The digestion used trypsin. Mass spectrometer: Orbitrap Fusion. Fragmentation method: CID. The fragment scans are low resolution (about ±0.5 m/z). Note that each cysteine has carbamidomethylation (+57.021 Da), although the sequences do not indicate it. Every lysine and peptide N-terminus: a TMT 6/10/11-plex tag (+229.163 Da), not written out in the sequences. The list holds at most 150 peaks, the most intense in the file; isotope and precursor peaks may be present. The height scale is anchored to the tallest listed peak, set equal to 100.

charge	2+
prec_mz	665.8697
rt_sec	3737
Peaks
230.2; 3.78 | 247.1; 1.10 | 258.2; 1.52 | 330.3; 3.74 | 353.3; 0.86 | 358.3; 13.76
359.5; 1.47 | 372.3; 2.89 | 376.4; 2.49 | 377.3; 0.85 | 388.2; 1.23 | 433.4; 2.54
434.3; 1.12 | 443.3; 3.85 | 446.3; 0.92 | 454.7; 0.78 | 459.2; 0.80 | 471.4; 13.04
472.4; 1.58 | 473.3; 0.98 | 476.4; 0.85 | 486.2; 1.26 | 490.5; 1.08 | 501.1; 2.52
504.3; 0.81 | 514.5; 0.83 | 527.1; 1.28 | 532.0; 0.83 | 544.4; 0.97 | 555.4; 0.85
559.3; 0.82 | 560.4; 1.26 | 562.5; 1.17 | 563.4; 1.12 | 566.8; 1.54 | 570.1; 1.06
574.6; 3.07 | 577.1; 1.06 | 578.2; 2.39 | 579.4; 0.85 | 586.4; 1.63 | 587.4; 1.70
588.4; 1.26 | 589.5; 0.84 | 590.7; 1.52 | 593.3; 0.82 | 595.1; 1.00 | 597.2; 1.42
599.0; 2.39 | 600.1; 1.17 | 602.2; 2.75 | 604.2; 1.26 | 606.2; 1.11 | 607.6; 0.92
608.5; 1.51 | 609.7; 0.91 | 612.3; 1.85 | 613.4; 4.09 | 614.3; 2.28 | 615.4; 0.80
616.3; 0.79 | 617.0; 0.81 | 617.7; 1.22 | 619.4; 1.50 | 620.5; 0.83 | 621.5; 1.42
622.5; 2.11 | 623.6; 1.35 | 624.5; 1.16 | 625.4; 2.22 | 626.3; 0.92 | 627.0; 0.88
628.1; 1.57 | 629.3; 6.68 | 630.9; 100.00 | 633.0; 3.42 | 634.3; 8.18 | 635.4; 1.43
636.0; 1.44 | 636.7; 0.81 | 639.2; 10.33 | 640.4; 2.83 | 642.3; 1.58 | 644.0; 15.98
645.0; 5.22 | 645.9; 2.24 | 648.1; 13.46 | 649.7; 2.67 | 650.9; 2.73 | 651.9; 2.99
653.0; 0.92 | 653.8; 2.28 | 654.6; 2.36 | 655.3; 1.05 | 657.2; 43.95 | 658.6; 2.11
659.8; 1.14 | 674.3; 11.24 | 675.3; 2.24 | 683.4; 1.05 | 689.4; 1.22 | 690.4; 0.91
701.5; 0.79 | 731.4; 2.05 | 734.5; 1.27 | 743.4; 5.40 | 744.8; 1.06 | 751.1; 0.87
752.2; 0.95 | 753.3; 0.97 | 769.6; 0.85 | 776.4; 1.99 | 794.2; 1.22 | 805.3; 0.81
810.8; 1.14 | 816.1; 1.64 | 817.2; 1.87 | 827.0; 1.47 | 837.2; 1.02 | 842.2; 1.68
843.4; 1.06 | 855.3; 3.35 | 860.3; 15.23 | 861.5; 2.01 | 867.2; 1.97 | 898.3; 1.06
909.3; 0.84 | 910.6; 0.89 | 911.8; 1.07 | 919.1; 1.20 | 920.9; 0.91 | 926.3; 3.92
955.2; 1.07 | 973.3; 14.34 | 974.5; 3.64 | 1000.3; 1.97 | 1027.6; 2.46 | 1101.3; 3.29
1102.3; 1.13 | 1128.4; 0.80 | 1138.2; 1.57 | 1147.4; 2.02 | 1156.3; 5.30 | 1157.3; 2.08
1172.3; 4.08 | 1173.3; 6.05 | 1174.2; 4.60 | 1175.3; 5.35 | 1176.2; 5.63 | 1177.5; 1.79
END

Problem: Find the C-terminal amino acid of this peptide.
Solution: The residue is arginine (R).

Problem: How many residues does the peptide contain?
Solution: Residues: 9.

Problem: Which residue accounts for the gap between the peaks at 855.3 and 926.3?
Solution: Peak-to-peak difference 71.0; matches alanine (A), residue mass 71.0.

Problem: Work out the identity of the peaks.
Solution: 860.3 is y(7) | 973.3 is y(8) | 358.3 is b(1) | 471.4 is b(2) | 674.3 is y(6) | 639.2 is b(3)-H2O | 629.3 is a(3) | 926.3 is b(6) | 974.5 is y(8) isotope | 855.3 is b(5) | 1027.6 is b(7) | 675.3 is y(6) isotope | 472.4 is b(2) isotope | 359.5 is b(1) isotope

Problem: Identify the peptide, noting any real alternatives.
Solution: QLWPTATER (99%)

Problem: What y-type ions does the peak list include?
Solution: y6, y7 and y8.

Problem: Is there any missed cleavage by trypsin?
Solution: No missed sites.